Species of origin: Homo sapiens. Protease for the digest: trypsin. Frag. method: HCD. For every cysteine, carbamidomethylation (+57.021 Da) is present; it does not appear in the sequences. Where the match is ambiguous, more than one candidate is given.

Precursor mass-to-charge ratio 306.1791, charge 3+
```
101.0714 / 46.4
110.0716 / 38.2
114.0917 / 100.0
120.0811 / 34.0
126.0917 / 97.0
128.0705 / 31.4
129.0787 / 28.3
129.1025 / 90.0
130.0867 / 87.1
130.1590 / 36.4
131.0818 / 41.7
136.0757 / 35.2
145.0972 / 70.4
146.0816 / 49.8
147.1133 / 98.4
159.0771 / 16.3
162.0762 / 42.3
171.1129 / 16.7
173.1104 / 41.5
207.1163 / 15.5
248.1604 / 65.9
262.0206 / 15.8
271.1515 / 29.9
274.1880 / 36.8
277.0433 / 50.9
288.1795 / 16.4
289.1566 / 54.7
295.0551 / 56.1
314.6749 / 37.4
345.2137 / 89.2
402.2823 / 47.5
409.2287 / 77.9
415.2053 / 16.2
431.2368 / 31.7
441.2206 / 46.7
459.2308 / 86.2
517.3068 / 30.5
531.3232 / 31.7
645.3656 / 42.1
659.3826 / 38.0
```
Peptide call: VTAQDVRK
Assignment confidence: 0.70
Lower-ranked matches: VSAQEVRK (0.25)
The fragments do not clearly separate these candidates.
Fragment ions (first sequence):
  101.07 Imm-Q
  129.10 y1-H2O
  130.09 y1-NH3
  147.11 y1
  314.67 y5-NH3++
  402.28 y3
  409.23 y7++
  517.31 y4
  645.37 y5